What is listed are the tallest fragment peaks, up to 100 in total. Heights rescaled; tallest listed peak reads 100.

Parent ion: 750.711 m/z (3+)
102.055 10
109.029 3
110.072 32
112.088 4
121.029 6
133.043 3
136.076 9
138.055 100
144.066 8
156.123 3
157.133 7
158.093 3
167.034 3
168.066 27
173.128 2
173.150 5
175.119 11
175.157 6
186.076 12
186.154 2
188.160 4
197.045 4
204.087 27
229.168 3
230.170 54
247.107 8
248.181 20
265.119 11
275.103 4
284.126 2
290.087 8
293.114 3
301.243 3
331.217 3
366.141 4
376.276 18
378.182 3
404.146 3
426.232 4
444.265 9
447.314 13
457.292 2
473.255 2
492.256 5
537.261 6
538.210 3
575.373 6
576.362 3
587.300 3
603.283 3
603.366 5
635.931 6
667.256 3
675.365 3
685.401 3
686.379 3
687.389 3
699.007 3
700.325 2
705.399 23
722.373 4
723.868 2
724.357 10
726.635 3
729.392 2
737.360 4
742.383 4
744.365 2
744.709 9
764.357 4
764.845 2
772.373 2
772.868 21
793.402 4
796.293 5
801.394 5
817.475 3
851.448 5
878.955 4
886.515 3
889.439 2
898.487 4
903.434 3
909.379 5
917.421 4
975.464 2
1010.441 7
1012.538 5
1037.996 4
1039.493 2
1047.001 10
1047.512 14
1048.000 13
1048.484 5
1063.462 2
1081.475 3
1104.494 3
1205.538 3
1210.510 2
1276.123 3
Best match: [TMT6plex]-NENVDSSETVENQQAK[TMT6plex], 90%
Molecular formula: C86[13C]8H154N24[15N]2O37
Calculated monoisotopic mass: 2249.1177 Da
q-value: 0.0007
From protein: SPARC-like protein 1 (SPARCL1, Q3SYW7)
Position in protein: 383-398
Taxon: Bos taurus
Residues whose order the peaks leave open: N1-E2, V10-E11, N12-Q13
Ion assignments:
230.170 whole tag
376.276 y1+
447.314 y2+
102.055 E immonium
744.709 precursor-H2O+++
575.373 y3+
801.394 b5+
1104.494 b8+
587.300 b3+
817.475 y5+
1205.538 b9+
686.379 b4+
889.439 y14++
975.464 b7+
473.255 b2+

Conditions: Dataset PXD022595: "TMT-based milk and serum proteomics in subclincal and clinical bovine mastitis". The sample material stems from Bos taurus. BCA protein assay; 35 µg protein reduced (DTT), alkylated (IAA), acetone-precipitated, trypsin-digested; TMT sixplex labelling with pooled internal standard; DDA LC-MS/MS on Q Exactive. Sample details: material: serum. Cleavage enzyme: trypsin. Data acquired on Q Exactive.